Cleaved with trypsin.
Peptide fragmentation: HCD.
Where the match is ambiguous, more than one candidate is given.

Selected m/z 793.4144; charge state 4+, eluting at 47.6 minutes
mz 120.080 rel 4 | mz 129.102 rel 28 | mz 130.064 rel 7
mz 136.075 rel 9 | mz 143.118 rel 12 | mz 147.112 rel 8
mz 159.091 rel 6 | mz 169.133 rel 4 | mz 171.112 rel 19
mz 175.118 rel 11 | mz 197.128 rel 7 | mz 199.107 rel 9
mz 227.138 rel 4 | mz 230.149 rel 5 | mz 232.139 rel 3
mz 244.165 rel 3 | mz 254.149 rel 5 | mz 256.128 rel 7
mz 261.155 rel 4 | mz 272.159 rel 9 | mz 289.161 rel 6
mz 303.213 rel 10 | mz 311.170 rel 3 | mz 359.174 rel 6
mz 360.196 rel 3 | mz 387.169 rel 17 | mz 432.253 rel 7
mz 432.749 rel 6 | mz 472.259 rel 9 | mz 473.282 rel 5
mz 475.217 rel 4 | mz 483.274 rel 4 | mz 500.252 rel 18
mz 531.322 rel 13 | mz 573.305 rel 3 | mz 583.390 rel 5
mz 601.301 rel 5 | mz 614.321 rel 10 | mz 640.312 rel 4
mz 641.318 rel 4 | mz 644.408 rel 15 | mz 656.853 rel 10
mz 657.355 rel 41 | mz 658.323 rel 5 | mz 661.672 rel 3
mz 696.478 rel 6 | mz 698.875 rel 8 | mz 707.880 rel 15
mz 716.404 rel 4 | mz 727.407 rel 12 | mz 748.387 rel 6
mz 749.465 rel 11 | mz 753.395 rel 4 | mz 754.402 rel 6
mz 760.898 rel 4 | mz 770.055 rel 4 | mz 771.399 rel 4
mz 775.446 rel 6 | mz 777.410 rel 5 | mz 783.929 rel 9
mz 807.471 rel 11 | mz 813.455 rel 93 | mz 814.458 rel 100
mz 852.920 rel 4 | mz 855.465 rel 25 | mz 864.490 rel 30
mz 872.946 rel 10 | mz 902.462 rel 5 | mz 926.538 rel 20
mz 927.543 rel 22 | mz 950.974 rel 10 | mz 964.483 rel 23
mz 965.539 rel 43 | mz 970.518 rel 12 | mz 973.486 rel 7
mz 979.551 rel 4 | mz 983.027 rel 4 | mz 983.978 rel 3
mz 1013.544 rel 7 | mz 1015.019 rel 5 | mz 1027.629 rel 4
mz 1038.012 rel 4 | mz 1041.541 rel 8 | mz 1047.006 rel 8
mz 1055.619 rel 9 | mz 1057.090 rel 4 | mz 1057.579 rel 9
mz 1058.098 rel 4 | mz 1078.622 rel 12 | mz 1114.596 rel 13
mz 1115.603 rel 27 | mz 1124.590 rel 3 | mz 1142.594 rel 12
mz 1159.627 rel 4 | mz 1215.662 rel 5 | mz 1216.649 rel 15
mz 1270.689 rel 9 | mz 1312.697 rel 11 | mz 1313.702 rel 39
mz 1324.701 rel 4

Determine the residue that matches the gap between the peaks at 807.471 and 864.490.
Measured gap 57.019 versus residue mass 57.021: a match to glycine (G).

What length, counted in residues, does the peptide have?
It has 27 residues.

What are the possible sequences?
RNEITLQWTKPVYDGGSM[Oxidation]ITGYIVEKR (almost certain)

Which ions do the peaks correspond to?
175.118  y1
303.213  y2
432.253  y3
531.322  y4
644.408  y5
807.471  y6
864.490  y7
432.749  y7^2+
965.539  y8
483.274  y8^2+
1078.622  y9
1312.697  y11
656.853  y11^2+
852.920  y15^2+
950.974  y17^2+
1015.019  y18^2+
614.321  b5
727.407  b6
855.465  b7
1041.541  b8
1142.594  b9
1270.689  b10
872.946  b14^2+
973.486  b17^2+
1047.006  b18^2+
983.027  y18-CH4SO^2+
1124.590  b9-H2O
964.483  b17-H2O^2+
1038.012  b18-H2O^2+
1013.544  a8
1114.596  a9
777.410  precursor-CH4SO^4+
254.149  internal-ITG-H2O
272.159  internal-ITG
475.217  internal-PVYD
136.075  immonium Y
159.091  immonium W

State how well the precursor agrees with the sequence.
The error is +1.7 ppm, given a calculated m/z of 793.4130.